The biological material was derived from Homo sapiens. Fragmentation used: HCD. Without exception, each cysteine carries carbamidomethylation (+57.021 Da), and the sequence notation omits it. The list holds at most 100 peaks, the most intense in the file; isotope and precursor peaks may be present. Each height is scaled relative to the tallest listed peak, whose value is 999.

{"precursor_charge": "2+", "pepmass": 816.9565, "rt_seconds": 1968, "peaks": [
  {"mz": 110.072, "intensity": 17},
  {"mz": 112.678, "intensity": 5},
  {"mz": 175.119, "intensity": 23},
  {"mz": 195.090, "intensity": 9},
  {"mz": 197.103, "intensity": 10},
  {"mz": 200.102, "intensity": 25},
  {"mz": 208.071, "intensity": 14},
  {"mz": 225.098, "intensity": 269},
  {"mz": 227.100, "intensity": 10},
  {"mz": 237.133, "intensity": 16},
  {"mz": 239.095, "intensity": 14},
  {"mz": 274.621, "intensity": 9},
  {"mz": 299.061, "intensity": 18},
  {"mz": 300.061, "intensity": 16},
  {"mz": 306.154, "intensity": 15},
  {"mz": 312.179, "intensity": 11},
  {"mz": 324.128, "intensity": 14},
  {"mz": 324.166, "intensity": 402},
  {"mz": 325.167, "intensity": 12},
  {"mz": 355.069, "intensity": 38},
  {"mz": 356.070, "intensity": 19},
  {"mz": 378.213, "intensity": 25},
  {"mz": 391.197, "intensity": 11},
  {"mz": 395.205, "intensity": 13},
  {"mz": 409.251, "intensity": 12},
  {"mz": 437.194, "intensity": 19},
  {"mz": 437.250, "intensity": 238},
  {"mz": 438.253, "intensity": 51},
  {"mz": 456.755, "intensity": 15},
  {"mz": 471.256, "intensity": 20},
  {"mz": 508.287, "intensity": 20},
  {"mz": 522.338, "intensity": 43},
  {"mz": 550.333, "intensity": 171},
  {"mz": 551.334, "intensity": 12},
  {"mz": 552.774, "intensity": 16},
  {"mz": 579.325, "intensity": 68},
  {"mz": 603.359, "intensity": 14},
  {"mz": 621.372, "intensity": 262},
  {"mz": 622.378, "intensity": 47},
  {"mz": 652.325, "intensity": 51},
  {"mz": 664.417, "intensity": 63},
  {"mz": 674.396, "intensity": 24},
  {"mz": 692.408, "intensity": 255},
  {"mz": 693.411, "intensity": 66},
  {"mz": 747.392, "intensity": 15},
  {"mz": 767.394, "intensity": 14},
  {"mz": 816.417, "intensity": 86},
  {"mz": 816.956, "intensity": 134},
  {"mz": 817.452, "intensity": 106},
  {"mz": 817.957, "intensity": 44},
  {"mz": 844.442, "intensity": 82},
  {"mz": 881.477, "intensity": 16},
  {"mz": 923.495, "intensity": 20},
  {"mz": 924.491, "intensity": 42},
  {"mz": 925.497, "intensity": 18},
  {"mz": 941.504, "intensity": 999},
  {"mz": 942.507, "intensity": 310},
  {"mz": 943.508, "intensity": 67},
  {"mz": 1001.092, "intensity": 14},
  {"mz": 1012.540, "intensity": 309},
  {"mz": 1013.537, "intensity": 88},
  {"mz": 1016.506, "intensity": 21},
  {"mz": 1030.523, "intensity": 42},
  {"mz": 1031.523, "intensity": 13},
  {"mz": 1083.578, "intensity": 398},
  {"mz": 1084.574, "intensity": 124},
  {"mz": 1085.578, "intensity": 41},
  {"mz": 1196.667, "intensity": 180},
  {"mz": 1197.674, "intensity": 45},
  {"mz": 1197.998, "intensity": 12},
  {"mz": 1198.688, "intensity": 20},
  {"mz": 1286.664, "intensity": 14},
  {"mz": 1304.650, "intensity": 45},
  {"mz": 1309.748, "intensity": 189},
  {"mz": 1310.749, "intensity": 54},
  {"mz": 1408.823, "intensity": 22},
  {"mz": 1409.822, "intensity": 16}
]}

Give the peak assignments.
175.119 is y1, 312.179 is y2, 747.392 is y6, 941.504 is y8, 471.256 is y8++, 1012.540 is y9, 1083.578 is y10, 1196.667 is y11, 1309.748 is y12, 1408.823 is y13, 225.098 is b2, 324.166 is b3, 437.250 is b4, 550.333 is b5, 621.372 is b6, 692.408 is b7, 306.154 is b3-H2O, 603.359 is b6-H2O, 674.396 is b7-H2O, 197.103 is a2, 522.338 is a5, 664.417 is a7, 816.956 is p++, 237.133 is int(HV), 110.072 is imm(H), 325.167 is b3 M+1, 438.253 is b4 M+1, 551.334 is b5 M+1, 622.378 is b6 M+1, 693.411 is b7 M+1, 817.452 is p++ M+1, 817.957 is p++ M+2, 942.507 is y8 M+1, 943.508 is y8 M+2, 1013.537 is y9 M+1, 1084.574 is y10 M+1, 1085.578 is y10 M+2, 1197.674 is y11 M+1, 1198.688 is y11 M+2, 1310.749 is y12 M+1, 1409.822 is y13 M+1

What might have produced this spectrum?
SHVLLAAPPGHQLHR
Probability: 0.99
Other possibilities: none

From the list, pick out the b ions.
b2, b3, b4, b5, b6 and b7.

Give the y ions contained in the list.
y1, y2, y6, y8, y9, y10, y11, y12 and y13.

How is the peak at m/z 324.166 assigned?
m/z 324.166: b3, the first 3 residues (SHV), charge 1+.